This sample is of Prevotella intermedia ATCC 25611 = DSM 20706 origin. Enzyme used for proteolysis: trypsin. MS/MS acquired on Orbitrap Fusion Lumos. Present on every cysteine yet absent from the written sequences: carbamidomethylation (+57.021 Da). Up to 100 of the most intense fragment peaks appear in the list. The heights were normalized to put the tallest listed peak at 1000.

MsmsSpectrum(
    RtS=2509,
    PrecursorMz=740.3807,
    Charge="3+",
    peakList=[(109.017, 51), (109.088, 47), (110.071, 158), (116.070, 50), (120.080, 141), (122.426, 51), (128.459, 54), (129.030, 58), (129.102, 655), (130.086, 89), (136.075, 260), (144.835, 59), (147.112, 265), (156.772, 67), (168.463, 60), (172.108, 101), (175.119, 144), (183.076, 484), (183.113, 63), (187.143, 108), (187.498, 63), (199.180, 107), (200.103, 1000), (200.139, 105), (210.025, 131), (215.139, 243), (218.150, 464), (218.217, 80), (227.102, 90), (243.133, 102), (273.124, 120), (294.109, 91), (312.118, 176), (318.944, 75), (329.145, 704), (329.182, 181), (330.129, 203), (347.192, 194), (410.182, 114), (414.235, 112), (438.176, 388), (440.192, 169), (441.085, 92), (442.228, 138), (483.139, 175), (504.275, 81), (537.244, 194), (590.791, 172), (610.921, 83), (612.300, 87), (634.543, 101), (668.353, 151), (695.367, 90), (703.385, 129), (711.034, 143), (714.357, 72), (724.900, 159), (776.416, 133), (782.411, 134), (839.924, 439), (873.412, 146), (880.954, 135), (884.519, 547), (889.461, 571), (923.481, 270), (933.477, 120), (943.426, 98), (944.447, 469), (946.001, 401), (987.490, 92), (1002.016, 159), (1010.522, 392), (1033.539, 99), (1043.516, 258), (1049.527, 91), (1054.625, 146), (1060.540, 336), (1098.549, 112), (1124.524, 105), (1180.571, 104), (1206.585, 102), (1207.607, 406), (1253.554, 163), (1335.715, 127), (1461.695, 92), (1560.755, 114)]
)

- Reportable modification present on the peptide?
  Modifications to report: none.

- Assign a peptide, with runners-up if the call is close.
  {"AQEIVDDLKFHFNTTIEAK": "99%"}

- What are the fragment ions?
  147.112 → y1
218.150 → y2
347.192 → y3
776.416 → y7
923.481 → y8
1060.540 → y9
1207.607 → y10
1335.715 → y11
668.353 → y11²⁺
724.900 → y12²⁺
782.411 → y13²⁺
839.924 → y14²⁺
889.461 → y15²⁺
946.001 → y16²⁺
1010.522 → y17²⁺
200.103 → b2
329.145 → b3
442.228 → b4
129.102 → y1-H2O
130.086 → y1-NH3
200.139 → y2-H2O
329.182 → y3-H2O
1043.516 → y9-NH3
1002.016 → y17-NH3²⁺
183.076 → b2-NH3
312.118 → b3-NH3
172.108 → a2
414.235 → a4
187.143 → TI-CO internal
215.139 → TI internal
243.133 → EI internal
330.129 → VDD internal
110.071 → immonium H
120.080 → immonium F

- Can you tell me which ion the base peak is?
  m/z 200.103 is labelled b2, which refers to the first 2 residues (AQ), charge 1+.

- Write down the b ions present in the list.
  b2, b3 and b4.

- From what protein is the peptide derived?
  Glycine--tRNA ligase (glyQS, A0A2G8IB27), residues 428 to 446.